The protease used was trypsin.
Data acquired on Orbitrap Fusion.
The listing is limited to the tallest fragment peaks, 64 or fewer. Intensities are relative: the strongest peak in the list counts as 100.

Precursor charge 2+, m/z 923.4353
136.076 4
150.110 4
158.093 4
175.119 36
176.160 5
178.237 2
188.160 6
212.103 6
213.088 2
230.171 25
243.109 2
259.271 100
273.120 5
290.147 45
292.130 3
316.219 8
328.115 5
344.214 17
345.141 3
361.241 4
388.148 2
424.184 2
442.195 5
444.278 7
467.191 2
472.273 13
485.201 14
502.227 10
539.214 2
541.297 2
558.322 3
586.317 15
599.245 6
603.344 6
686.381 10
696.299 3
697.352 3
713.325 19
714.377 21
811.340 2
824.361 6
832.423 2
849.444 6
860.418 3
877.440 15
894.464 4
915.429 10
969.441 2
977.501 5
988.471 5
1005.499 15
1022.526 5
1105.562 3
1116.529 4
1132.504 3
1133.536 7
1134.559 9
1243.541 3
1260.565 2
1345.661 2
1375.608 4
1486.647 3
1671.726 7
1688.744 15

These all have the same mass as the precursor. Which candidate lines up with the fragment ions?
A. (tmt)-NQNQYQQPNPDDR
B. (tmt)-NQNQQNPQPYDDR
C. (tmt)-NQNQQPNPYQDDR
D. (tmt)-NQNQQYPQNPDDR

The answer is A, (tmt)-NQNQYQQPNPDDR. The b and y ions that match come to 13 for A, 9 for B, 10 for C and 11 for D.

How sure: confident
Labelled peaks: y1 (175.119), y2 (290.147), y4 (502.227), y6 (713.325), y8 (969.441), y9 (1132.504), y10 (1260.565), b1 (344.214), b2 (472.273), b3 (586.317), b4 (714.377), b5 (877.440), b6 (1005.499), y1-NH3 (158.093), y2-NH3 (273.120), y3-NH3 (388.148), y4-NH3 (485.201), y5-NH3 (599.245), y6-NH3 (696.299), y7-NH3 (824.361), y10-NH3 (1243.541), b4-NH3 (697.352), b5-NH3 (860.418), b6-NH3 (988.471), b7-NH3 (1116.529), a1 (316.219), a2 (444.278), a3 (558.322), a4 (686.381), a5 (849.444), a6 (977.501), internal PN (212.103), internal PD (213.088), internal QN (243.109), internal QY (292.130), internal PDD (328.115), internal PNPD (424.184), internal PNPDD (539.214), immonium Y (136.076), whole tag (230.171)